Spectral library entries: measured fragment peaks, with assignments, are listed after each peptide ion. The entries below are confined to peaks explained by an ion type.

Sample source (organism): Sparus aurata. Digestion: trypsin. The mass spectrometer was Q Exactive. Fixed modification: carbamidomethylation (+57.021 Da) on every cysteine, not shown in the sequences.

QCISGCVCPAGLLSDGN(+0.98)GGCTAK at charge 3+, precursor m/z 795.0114
218.149	8	y2
226.117	38	int. PAG
272.068	12	b2-NH3
289.094	13	b2
319.196	11	y3
339.201	9	int. PAGL
386.146	10	int. CPAG
402.178	11	b3
452.283	8	int. PAGLL
479.226	8	y4
593.267	26	y6
706.262	10	b6
765.315	48	y8
787.322	10	b7-H2O
805.324	19	b7
880.342	29	y9
949.358	12	y10-H2O
965.358	26	b8
967.371	100	y10
1080.454	47	y11
1190.466	19	b11
1250.556	19	y13
1418.644	18	y15
Probability: 98%

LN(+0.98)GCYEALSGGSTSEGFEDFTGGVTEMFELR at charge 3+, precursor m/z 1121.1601
243.133	17	int. EL
245.076	13	int. ED
274.103	12	int. SEG
288.201	30	y2
364.148	11	int. YEA
392.142	12	int. FED
417.244	23	y3
446.169	12	b4
564.314	22	y4
695.350	23	y5
809.311	25	b7
824.396	18	y6
922.396	30	b8
925.440	87	y7
1024.514	22	y8
1081.530	41	y9
1138.551	100	y10
1210.498	16	b12
1222.571	11	y11-NH3
1239.599	66	y11
1386.669	18	y12
1387.672	19	y12 isotope
1501.693	26	y13
1502.690	27	y13 isotope
1630.739	17	y14
Probability: 95%

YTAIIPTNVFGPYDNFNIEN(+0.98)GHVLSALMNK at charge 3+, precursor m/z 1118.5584
237.121	8	a2
247.106	37	b2-H2O
261.154	11	y2
265.116	13	b2
286.174	23	int. TAI
295.137	8	int. PTN-H2O
313.148	31	int. PTN
318.142	100	b3-H2O
336.153	56	b3
392.193	15	y3
399.256	13	int. TAII
412.215	32	int. PTNV
421.241	56	a4
431.226	25	b4-H2O
449.236	68	b4
505.275	13	y4
534.325	9	a5
544.311	9	b5-H2O
559.284	17	y5-NH3
562.321	11	b5
576.315	8	y5
616.304	10	int. PTNVFG
663.342	20	y6
776.430	16	y7
875.495	6	y8
1012.553	6	y9
1069.575	34	y10
1089.013	10	y19++
1182.553	7	y21-NH3++
1184.601	34	y11
1191.051	15	y21++
1313.645	27	y12
1396.663	29	y25++
1397.163	65	y25++ isotope
1426.720	7	y13
1540.767	15	y14
1687.825	7	y15
1801.869	10	y16
2234.032	18	y20
2381.098	8	y21
Probability: 99%

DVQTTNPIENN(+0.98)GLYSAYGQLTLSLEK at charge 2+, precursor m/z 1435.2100
200.138	22	int. VQ-CO
211.142	21	int. PI
212.101	22	int. NP
228.132	24	int. VQ
258.143	35	y2-H2O
276.153	49	y2
340.184	27	int. PIE
343.158	90	b3
426.196	32	b4-H2O
444.206	39	b4
454.226	24	int. NPIE
476.268	90	y4
527.243	80	b5-H2O
589.352	52	y5
641.285	31	b6-H2O
690.397	54	y6
803.483	49	y7
988.559	100	y9
1106.060	31	y20++
1151.629	35	y10
1152.625	38	y10 isotope
1222.659	39	y11
1309.699	42	y12
1472.749	47	y13
1473.747	55	y13 isotope
1585.828	26	y14
1642.850	59	y15
1757.876	57	y16
1758.885	69	y16 isotope
1871.923	66	y17
2000.963	54	y18
Probability: 95%